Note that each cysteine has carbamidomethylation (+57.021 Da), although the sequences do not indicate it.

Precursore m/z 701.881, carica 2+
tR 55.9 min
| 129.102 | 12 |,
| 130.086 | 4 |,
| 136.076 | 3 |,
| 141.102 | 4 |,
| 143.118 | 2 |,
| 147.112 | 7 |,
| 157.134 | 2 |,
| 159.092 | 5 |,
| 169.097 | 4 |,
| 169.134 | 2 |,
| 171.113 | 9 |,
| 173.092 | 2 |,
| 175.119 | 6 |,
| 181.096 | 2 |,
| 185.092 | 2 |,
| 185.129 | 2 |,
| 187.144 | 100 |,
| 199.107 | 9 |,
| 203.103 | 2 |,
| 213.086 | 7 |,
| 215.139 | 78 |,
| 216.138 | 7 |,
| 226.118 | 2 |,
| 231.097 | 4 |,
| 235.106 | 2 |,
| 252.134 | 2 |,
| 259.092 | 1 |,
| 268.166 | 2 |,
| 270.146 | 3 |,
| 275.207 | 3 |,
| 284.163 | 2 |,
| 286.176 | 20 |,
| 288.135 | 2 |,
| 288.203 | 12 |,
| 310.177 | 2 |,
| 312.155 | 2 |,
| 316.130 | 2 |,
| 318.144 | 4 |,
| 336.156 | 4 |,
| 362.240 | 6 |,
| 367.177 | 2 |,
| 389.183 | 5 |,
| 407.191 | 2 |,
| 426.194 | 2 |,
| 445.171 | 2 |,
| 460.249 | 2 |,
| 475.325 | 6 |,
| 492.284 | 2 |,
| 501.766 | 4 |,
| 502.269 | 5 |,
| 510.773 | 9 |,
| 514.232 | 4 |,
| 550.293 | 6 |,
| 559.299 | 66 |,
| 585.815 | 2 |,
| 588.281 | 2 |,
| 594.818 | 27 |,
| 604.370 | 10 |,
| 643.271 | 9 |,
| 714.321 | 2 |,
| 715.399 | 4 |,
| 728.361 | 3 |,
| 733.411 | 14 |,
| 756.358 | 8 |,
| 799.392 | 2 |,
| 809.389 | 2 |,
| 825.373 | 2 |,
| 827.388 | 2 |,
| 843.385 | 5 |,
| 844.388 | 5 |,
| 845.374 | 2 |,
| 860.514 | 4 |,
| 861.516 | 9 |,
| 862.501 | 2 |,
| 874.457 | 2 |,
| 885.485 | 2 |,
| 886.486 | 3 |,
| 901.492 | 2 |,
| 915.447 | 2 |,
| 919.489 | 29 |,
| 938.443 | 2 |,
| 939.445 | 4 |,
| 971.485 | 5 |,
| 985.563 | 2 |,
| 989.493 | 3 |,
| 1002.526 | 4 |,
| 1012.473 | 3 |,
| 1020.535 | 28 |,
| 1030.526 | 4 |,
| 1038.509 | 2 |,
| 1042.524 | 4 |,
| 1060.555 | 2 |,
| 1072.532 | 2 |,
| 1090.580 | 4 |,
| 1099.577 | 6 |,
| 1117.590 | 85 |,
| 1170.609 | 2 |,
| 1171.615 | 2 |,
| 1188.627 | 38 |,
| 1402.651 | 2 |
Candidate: TLAPTWEELSKK, 0.99
Chemical formula: C64H103N15O20; Intensity explained: 80%; Bond coverage: 10 of 11; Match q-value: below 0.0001; Protein: Thioredoxin domain-containing protein 5 (TXNDC5, Q8NBS9); Observed mass: 1401.747 Da
Interpreted peaks: {"129.102": "y1-H2O", "130.086": "y1-NH3", "141.102": "internal AP-CO", "147.112": "y1", "157.134": "internal LA-CO", "159.092": "Imm-W", "169.097": "internal AP", "171.113": "internal PT-CO", "181.096": "internal PT-H2O", "185.129": "internal LA", "187.144": "a2", "199.107": "internal PT", "215.139": "b2", "231.097": "internal EE-CO", "252.134": "internal APT-H2O", "259.092": "internal EE", "268.166": "b3-H2O", "270.146": "internal APT", "275.207": "y2", "286.176": "b3", "288.135": "internal TW", "316.130": "internal WE", "362.240": "y3", "445.171": "internal WEE", "460.249": "y7 2+", "475.325": "y4", "501.766": "y8-H2O 2+", "502.269": "y8-H2O 2+ iso1", "510.773": "y8 2+", "514.232": "internal PTWE", "550.293": "y9-H2O 2+", "559.299": "y9 2+", "585.815": "y10-H2O 2+", "594.818": "y10 2+", "604.370": "y5", "643.271": "internal PTWEE", "715.399": "y6-H2O", "733.411": "y6", "756.358": "internal PTWEEL", "799.392": "b7", "919.489": "y7", "1002.526": "y8-H2O", "1020.535": "y8", "1099.577": "y9-H2O", "1117.590": "y9", "1170.609": "y10-H2O", "1171.615": "y10-H2O iso1", "1188.627": "y10"}

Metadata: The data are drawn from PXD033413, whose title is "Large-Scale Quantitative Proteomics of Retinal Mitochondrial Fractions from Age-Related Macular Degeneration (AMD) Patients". Organism(s): Homo sapiens. Sample details: material: retinal pigment epithelium, organelle-enriched fraction; clinical group: early AMD (Minnesota Grading System stage 2). The digesting enzyme was trypsin. MS/MS acquired on Orbitrap Fusion Lumos.